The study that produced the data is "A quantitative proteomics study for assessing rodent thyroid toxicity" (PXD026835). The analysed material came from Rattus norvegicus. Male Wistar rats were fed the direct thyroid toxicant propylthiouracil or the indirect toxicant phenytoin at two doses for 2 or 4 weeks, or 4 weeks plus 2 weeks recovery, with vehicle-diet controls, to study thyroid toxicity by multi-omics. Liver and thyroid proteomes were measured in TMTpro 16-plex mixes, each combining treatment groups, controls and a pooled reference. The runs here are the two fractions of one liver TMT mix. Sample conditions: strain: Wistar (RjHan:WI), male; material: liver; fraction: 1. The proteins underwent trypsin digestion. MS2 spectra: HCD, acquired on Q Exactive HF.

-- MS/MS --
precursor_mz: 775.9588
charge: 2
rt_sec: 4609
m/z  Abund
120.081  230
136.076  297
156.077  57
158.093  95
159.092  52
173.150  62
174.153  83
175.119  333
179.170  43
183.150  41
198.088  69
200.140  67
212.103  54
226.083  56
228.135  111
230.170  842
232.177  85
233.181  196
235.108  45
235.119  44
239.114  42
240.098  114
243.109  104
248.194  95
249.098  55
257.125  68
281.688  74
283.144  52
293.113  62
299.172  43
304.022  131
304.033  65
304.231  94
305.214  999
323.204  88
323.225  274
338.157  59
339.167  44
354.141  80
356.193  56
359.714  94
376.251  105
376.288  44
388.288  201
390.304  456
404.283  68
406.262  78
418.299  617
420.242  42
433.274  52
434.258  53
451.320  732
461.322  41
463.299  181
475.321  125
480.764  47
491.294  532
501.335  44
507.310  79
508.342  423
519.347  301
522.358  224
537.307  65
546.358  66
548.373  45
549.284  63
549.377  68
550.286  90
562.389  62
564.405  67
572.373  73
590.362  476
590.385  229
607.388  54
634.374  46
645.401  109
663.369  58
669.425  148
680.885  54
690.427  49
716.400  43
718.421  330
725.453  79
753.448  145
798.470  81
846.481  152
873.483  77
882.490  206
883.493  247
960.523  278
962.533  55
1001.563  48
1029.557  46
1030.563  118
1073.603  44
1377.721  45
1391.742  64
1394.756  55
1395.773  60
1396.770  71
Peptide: (tmtpro)-LTAYEFAK(tmtpro) - 0.99
Formula: C61[13C]14H117N11[15N]4O19; Explained intensity: 36%; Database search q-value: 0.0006; Observed mass: 1549.903 Da; Order not fixed by the main ion series: none
Assignments: 305.214: cleaved tag, 451.320: y1, 418.299: b1, 390.304: a1, 519.347: b2, 136.076: imm. Y, 120.081: imm. F, 590.385: b3, 522.358: y2, 882.490: b5, 669.425: y3, 753.448: b4, 798.470: y4, 725.453: a4, 572.373: b3-H2O, 562.389: a3, 1001.563: a6, 1029.557: b6, 501.335: b2-H2O
Likely interfering peptide: (tmtpro)-WVQQNIAYFGGNHGK(tmtpro), 3+, precursor 776.42. Ions: 508.342: y2, 590.362: b2, 645.401: y3, 718.421: b3, 846.481: b4, 873.483: y6, 960.523: b5, 1073.603: b6